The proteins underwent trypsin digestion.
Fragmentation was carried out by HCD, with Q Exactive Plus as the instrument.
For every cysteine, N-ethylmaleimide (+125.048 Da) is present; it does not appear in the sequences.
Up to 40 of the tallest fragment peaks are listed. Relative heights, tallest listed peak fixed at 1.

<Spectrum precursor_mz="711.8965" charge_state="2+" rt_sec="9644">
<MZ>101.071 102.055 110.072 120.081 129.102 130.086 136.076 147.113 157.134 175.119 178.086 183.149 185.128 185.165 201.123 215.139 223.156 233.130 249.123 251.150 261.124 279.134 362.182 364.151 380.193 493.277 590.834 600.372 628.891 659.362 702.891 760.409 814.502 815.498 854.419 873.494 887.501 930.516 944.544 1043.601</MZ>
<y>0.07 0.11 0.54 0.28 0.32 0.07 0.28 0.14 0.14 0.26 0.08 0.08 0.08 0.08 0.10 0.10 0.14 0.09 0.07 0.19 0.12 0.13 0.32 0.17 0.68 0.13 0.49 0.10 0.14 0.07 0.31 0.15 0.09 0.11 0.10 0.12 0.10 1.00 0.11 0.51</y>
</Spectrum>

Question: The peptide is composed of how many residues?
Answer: It has 12 residues.

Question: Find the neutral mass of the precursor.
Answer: M = (m/z − 1.00728) × 2 = 1421.778 Da.

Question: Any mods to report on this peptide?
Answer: Negative.

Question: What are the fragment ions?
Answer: y8 = 930.516, b3 = 380.193, immonium H = 110.072, y9 = 1043.601, y10^2 = 590.834, b3-H2O = 362.182, parent-H2O^2 = 702.891, y1 = 175.119, int. LH = 251.150, y6 = 760.409, int. LH-CO = 223.156, b4 = 493.277, y7 = 873.494, a1 = 102.055, a2 = 215.139, y5 = 659.362, immonium Q = 101.071

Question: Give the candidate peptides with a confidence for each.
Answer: ELHIGLTQGLWR
Chance of being right: 99%